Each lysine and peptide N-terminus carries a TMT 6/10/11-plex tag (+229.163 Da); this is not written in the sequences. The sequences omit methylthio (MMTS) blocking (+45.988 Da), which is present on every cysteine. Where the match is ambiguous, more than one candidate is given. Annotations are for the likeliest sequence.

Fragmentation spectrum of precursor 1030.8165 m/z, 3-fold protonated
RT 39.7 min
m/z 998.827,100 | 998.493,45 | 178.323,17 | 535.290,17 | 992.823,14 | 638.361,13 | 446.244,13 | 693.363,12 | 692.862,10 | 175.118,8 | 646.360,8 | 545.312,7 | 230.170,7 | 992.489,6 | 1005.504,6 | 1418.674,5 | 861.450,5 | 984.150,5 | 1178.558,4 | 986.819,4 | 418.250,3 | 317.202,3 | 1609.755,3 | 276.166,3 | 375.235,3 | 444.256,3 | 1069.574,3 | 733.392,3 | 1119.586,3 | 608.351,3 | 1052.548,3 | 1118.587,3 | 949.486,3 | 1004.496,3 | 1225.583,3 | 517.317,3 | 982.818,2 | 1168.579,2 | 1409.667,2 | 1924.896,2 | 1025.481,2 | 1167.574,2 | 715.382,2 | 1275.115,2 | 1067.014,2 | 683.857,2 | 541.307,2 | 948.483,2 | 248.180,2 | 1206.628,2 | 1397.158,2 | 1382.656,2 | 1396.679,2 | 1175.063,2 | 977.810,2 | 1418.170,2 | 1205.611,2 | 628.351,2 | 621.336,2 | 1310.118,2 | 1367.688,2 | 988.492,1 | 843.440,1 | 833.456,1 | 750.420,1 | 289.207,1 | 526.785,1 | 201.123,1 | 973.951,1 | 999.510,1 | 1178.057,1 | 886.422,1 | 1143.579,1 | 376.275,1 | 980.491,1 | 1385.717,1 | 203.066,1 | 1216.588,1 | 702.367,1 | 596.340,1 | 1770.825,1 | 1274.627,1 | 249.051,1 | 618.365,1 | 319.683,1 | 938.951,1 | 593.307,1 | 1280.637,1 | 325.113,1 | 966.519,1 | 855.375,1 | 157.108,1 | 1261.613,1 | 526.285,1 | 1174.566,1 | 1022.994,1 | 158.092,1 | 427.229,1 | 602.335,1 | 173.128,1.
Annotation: 175.118 is y1 +R, 276.166 is y2 +T, 375.235 is y3 +V, 317.202 is b1 +S, 446.244 is b2 +E, 545.312 is b3 +V, 646.360 is b4 +T, 733.392 is b5 +S, 861.450 is b6 +Q, 948.483 is b7 +S, 1005.504 is b8 +G, 1118.587 is b9 +L, 1205.611 is b10 +S, 1178.057 is b21 2+, 1275.115 is b23 2+ +PP, 157.108 is y1-H2O, 158.092 is y1-NH3, 444.256 is y4-H3PO4, 541.307 is y5-H3PO4, 638.361 is y6-H3PO4, 319.683 is y6-H3PO4 2+, 1069.574 is y10-H3PO4, 535.290 is y10-H3PO4 2+, 692.862 is y13-H3PO4 2+, 1022.994 is y20-H3PO4 2+, 628.351 is b4-H2O, 715.382 is b5-H2O, 843.440 is b6-H2O, 1409.667 is b26-H3PO4 2+, 289.207 is a1, 418.250 is a2, 517.317 is a3, 618.365 is a4, 833.456 is a6, 230.170 is cleaved tag, 693.363 is y13-H3PO4 2+ M+1, 1119.586 is b9 M+1
Best candidate: SEVTSQSGLSNSSDSLDSSTRPPS(ph)VTR
Match probability: 98%
Formula: C118[13C]4H206N36[15N]O54P | Mass error: -2.5 ppm | Share of listed intensity explained: 35% | Bonds covered: 15 of 26 | Taxon: Mus musculus

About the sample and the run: Sample species: Mus musculus. Recorded for this sample: strain: C57BL/6J; material: quadriceps muscle; extract: TiO2 phosphopeptide enrichment (acetyl-lysine flow-through); sex: female; mixed groups: young, aged, aged + Corylin, pooled reference. enzyme=trypsin. For these measurements the instrument was Orbitrap Fusion Lumos.